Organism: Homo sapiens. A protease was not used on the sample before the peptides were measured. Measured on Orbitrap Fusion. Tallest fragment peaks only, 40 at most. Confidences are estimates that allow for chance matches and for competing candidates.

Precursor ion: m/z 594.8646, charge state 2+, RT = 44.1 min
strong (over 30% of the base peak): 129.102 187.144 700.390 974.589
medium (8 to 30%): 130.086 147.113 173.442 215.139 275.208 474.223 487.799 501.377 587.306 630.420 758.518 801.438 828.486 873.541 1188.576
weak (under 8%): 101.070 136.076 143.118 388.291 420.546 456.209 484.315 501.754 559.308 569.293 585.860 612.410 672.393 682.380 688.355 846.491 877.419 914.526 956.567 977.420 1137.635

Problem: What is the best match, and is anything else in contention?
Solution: TITDKELLKK (0.99)

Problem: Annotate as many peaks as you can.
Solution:
187.144 → a2
974.589 → y8
129.102 → y1-H2O
215.139 → b2
487.799 → y8 2+
758.518 → y6
147.113 → y1
873.541 → y7
801.438 → b7
474.223 → internal TDKE
275.208 → y2
630.420 → y5
130.086 → y1-NH3
501.377 → y4
914.526 → b8
688.355 → b6
484.315 → internal KELL
612.410 → y5-H2O
388.291 → y3
585.860 → p-H2O 2+
559.308 → b5

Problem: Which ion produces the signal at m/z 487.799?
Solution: Identity of m/z 487.799: y8 2+ - the last 8 residues (TDKELLKK), charge 2+.

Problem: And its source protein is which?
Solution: Ankyrin repeat and KH domain-containing protein 1 (ANKHD1, Q8IWZ3), residues 1396 to 1405.

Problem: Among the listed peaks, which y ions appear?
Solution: y1, y2, y3, y4, y5, y6, y7 and y8.

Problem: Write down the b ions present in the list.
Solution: b2, b5, b6, b7 and b8.